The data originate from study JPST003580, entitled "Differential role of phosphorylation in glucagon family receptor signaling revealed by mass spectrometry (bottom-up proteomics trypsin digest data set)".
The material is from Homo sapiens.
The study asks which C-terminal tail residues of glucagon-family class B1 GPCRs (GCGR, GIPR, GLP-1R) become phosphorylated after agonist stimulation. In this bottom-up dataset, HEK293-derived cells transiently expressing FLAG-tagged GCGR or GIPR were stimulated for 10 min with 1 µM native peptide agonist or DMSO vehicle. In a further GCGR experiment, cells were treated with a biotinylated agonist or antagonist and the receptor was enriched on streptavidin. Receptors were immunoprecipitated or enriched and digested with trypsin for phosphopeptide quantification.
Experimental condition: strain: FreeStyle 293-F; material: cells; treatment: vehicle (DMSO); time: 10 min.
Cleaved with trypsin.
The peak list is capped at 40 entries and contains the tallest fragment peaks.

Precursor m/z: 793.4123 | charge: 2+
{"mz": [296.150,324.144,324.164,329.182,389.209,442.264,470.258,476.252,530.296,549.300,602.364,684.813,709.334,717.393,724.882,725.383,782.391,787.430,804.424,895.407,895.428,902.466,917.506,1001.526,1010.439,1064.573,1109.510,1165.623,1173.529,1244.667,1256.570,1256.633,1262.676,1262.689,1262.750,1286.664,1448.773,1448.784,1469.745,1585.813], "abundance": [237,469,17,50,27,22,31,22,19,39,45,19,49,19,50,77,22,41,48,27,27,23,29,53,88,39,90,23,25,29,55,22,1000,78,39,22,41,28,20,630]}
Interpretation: HWPTFISDIVGASR
Confidence in the match: 0.99
Next best: nothing close
Modifications: none; Formula: C73H108N20O20; Calculated mass: 1584.8049 Da; Intensity explained: 75%; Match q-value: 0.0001; From protein: Exportin-1 (XPO1, O14980); Protein positions: 145-158; Species: Homo sapiens
Assigned peaks: [(1262.676, "y12"), (1585.813, "parent"), (324.144, "b2"), (296.150, "a2"), (725.383, "y13^2+i"), (724.882, "y13^2"), (804.424, "y8"), (602.364, "y6"), (1448.773, "y13"), (1064.573, "y10"), (1244.667, "y12-H2O"), (917.506, "y9"), (1165.623, "y11"), (782.391, "b6"), (717.393, "y7")]